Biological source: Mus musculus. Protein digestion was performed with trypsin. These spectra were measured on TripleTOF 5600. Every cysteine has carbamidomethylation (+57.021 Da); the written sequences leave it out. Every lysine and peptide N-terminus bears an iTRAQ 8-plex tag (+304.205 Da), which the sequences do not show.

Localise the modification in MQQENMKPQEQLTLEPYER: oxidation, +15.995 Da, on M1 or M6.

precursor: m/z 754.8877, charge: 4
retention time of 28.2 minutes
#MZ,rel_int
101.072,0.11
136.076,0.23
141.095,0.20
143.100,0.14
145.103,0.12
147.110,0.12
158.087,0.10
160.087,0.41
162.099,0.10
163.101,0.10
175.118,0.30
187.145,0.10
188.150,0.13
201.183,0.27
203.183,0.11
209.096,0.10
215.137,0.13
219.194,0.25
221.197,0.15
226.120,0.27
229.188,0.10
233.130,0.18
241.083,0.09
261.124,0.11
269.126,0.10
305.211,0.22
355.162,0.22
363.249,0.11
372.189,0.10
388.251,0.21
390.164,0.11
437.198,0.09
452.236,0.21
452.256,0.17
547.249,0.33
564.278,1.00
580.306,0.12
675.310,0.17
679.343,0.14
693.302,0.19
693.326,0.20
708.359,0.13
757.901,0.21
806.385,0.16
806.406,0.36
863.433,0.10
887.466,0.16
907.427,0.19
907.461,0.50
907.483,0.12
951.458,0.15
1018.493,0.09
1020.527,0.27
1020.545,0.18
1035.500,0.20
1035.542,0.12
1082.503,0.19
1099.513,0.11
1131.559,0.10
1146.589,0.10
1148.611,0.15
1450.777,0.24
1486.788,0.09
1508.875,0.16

b1 at 452.256, b3 at 708.359 and b5 at 951.458: consistent with M1, not with M6. Result: site M1, M(+15.99)QQENMKPQEQLTLEPYER.

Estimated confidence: secure
Peak assignments: [(564.28, "y4"), (907.46, "y7"), (806.41, "y6"), (547.25, "y4-17"), (175.12, "y1"), (136.08, "imm Y"), (355.16, "int PQE"), (757.90, "b7^2"), (693.33, "y5"), (1082.50, "b6"), (1020.55, "y8"), (452.26, "b1"), (675.31, "y5-18"), (951.46, "b5"), (1148.61, "y9"), (708.36, "b3"), (580.31, "b2"), (101.07, "imm Q"), (1131.56, "y9-17"), (1146.59, "y16-17^2")]